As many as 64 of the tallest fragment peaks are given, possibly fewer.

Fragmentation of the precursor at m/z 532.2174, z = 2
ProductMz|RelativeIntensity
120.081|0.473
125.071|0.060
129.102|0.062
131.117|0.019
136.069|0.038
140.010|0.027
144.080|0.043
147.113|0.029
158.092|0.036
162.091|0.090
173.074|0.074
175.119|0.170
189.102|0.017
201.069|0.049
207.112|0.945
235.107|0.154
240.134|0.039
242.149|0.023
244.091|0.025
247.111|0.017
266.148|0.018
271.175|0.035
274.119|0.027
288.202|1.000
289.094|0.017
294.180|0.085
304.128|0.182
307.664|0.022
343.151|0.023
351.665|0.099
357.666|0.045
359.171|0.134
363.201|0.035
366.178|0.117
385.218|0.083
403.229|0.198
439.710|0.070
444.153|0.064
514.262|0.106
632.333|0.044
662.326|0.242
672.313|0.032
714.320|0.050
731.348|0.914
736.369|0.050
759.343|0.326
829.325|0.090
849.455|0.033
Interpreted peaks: y1 +R 175.12, y2 +L 288.20, y3 +D 403.23, y4^2 +Q 266.15, y5 +M 662.33, y6 +S[Phospho] 829.33, b2 +SF 235.11, y1-NH3 158.09, y2-NH3 271.18, y3-H2O 385.22, y4-NH3 514.26, y6-H3PO4 731.35, y6-H3PO4^2 366.18, y7-H3PO4^2 439.71, b3-H3PO4 304.13, a2 207.11, QD internal 244.09, immonium F 120.08
Best candidate: SFS[Phospho]MQDLR [almost certain]
Modifications: phosphorylation on S3
Elemental formula: C41H67N12O17PS
Calculated mass: 1062.4205 Da
Backbone bonds with an ion: 6 of 7
Protein: Receptor expression-enhancing protein 4 (REEP4, Q9H6H4)
Position in protein: 150-157
Neutral mass: 1062.420 Da

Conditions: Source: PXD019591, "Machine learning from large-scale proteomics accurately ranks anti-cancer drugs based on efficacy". Organism: Homo sapiens. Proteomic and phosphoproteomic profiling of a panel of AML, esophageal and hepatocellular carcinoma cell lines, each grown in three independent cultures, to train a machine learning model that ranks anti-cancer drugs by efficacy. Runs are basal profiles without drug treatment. Conditions of this sample: material: cancer cell line. The digesting enzyme was trypsin. Data acquired on Q Exactive Plus.